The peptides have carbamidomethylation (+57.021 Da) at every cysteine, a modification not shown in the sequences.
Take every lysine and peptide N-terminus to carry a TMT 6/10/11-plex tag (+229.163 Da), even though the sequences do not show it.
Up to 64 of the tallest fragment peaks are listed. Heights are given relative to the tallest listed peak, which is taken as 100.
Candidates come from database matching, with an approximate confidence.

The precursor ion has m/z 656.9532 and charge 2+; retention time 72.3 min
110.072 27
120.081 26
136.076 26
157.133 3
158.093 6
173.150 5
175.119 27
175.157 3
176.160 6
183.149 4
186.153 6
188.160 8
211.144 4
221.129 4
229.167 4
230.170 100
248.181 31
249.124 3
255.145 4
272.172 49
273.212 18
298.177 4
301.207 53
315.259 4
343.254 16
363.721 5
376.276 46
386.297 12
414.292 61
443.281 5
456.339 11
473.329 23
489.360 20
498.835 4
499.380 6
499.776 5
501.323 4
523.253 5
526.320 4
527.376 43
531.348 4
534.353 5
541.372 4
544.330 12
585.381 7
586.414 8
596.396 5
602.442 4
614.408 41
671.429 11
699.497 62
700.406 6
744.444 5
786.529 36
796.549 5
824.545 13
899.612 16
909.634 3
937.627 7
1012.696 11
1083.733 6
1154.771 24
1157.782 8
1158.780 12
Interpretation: ALLSPLLK
How sure: 0.99
Monoisotopic mass: 1311.8896 Da
Explained intensity: 58%
Precursor neutral mass: 1311.892 Da
Order not fixed by the main ion series: none
Matched peaks:
tag ion: 230.170
y4: 699.497
b2: 414.292
b1: 301.207
y1: 376.276
b3: 527.376
b4: 614.408
y5: 786.529
y2: 489.360
a1: 273.212
y6: 899.612
b6: 824.545
a2: 386.297
y7: 1012.696
a4: 586.414
b7: 937.627
a3: 499.380
b4-H2O: 596.396
a6: 796.549
y3: 602.442
int LSP: 298.177
int PL: 211.144
int PL-CO: 183.149
a7: 909.634

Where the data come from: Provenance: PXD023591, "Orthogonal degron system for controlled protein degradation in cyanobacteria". Material from Synechococcus elongatus PCC 7942 = FACHB-805 was analysed. Recorded for this sample: strain: PCC 7942; method: TMT labelling, nanoLC-MS/MS Q Exactive HF-X, HCD DDA; mixed conditions: uninduced, 2 h induced, 4 h induced degron system (3 replicates each). The enzyme used for digestion was trypsin.